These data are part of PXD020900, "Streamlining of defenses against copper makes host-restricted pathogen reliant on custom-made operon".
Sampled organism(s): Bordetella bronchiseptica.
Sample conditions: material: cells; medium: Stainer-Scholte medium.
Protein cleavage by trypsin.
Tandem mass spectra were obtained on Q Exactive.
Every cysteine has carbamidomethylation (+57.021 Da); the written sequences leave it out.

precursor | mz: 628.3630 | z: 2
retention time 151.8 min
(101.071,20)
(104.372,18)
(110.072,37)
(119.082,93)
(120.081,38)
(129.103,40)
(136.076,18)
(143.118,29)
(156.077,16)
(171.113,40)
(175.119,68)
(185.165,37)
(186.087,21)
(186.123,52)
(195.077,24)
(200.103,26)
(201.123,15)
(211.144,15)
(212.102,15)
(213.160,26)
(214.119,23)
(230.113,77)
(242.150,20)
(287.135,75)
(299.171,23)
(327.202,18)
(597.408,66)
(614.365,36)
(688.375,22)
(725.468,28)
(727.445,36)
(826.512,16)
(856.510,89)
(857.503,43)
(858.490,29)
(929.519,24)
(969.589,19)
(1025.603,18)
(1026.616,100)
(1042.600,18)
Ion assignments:
| m/z | ion |
|---|---|
| 101.071 | imm(Q) |
| 175.119 | y1 |
| 212.102 | b2-H2O |
| 230.113 | b2 |
| 287.135 | b3 |
| 299.171 | int QGI |
| 597.408 | y5 |
| 725.468 | y6 |
| 856.510 | y7 |
| 969.589 | y8 |
| 1026.616 | y9 |
Peptide call: TQGIMQPILVR
Est. probability: 99%
Modifications: none
Elemental formula: C55H98N16O15S
Precursor error: -0.3 ppm
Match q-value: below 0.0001
Source protein: ParB-like protein (L490_4851, A0ABR4RFP8)
Organism: Bordetella bronchiseptica
Further peaks fit a co-eluting peptide: NVLAGLGLTQNR, 2+, precursor 628.36. Ions: b2 214.119, b3 327.202, y6 688.375, y9 929.519, y10 1042.600